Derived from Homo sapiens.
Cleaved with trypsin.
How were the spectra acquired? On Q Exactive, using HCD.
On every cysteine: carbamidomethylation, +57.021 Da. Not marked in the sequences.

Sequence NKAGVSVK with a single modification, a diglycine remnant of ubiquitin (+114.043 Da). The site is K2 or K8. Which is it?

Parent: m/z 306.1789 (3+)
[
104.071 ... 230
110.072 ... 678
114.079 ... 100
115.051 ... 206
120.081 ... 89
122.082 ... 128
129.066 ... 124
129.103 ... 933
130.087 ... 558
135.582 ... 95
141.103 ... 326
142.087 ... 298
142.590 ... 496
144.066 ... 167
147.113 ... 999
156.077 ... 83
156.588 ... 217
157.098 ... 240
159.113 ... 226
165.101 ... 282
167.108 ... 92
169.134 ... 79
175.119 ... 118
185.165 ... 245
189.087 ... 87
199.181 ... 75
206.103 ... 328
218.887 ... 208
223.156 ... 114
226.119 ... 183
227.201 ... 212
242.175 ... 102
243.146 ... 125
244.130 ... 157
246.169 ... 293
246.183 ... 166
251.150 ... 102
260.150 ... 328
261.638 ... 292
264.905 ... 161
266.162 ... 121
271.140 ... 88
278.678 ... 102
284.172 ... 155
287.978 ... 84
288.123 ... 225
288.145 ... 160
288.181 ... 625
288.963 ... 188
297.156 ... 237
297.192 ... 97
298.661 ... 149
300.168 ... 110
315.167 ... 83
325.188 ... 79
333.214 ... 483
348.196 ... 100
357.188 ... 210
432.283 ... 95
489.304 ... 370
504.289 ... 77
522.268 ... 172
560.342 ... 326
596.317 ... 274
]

Position of the modification: K2. Written out: NK[+114.0429]AGVSVK. The signal assigned to y1 at 147.113, y3 at 333.214 and y5 at 489.304 is compatible with K2 and not with K8.

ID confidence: 0.99
Ion assignments:
m/z 129.103: y1-H2O
m/z 130.087: y1-NH3
m/z 147.113: y1
m/z 206.103: b3-NH3²⁺
m/z 226.119: internal GVS-H2O
m/z 244.130: internal GVS
m/z 246.183: y2
m/z 315.167: internal AGVS
m/z 333.214: y3
m/z 357.188: b2
m/z 432.283: y4
m/z 489.304: y5
m/z 560.342: y6